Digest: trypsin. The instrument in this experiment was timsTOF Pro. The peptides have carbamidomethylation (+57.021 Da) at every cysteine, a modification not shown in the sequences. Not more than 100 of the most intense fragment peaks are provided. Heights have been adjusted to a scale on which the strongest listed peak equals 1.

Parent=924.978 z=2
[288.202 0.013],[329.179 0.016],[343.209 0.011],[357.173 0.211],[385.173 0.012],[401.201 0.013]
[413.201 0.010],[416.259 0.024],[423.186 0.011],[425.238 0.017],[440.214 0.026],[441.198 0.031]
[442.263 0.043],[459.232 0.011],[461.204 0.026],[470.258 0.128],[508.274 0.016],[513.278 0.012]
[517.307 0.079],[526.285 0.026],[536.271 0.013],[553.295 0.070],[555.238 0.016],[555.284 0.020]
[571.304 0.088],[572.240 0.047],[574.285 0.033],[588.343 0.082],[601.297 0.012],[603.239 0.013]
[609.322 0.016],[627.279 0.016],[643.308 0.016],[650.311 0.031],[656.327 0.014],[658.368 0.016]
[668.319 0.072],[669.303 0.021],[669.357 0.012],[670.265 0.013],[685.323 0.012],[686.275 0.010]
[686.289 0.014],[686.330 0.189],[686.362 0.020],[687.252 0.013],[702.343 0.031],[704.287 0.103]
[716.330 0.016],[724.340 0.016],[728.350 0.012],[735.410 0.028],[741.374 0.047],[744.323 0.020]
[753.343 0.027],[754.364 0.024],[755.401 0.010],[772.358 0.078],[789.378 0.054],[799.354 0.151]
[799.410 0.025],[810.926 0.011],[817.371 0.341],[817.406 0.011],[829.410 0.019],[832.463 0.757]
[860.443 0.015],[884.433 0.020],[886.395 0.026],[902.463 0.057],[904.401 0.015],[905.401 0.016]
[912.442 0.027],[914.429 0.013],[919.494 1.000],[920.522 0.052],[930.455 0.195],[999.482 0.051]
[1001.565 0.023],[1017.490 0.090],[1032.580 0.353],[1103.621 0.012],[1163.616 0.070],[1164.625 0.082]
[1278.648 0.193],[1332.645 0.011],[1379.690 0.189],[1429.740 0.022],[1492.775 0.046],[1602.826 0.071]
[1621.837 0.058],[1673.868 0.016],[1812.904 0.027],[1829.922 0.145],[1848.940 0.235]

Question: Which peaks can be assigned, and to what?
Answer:
919.494 → y8+
832.463 → y7+
1032.580 → y9+
817.371 → b7+
1848.940 → p+
357.173 → b3+
930.455 → b8+
1278.648 → y11+
686.330 → b6+
1379.690 → y12+
799.354 → b7-H2O+
470.258 → b4+
1017.490 → b9+
571.304 → b5+
588.343 → y5+
1164.625 → y10+ isotope
517.307 → y4+
668.319 → b6-H2O+
1602.826 → y14-H2O+
553.295 → b5-H2O+
1163.616 → y10+
902.463 → y8-NH3+
789.378 → a7+
999.482 → b9-H2O+
1492.775 → y13+
442.263 → a4+
735.410 → y6+
912.442 → b8-H2O+
461.204 → internal-LTDM
416.259 → y3+
669.303 → b6-NH3+
508.274 → y9-NH3++
329.179 → a3+
288.202 → y2+
810.926 → y14++
1332.645 → b12+

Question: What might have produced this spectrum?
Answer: IDQLTDMISPFATQIR
Reliability: very high, 99%